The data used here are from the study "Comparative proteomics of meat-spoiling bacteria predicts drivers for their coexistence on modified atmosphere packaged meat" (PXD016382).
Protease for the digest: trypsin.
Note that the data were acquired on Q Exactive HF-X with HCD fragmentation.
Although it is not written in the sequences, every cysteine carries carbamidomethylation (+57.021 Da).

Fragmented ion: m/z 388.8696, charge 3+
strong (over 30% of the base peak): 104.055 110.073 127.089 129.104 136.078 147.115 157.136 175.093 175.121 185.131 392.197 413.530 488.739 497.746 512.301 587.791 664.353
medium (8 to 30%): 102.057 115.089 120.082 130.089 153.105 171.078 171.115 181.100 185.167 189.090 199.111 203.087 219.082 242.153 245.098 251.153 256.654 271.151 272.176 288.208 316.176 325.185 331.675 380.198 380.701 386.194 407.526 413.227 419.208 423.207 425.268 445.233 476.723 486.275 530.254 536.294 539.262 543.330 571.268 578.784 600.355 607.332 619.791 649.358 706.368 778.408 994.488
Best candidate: IVDMGGKDAMK (0.90)
Mods: none | Elemental formula: C48H85N13O16S2 | Precursor error: +16.4 ppm | Explained intensity: 11% | Bond coverage: 4 of 10 | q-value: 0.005 | Protein: Uncharacterized protein (CNY62_00430, A0A1D2L5Z1) | Location: 503-513 | Organism: Brochothrix thermosphacta | Measured neutral mass: 1163.587 Da
Annotated peaks: immonium M 104.055; y1-17 130.089; y1 147.115; a2 185.167; y8^2 419.208; y9^2 476.723; y7 706.368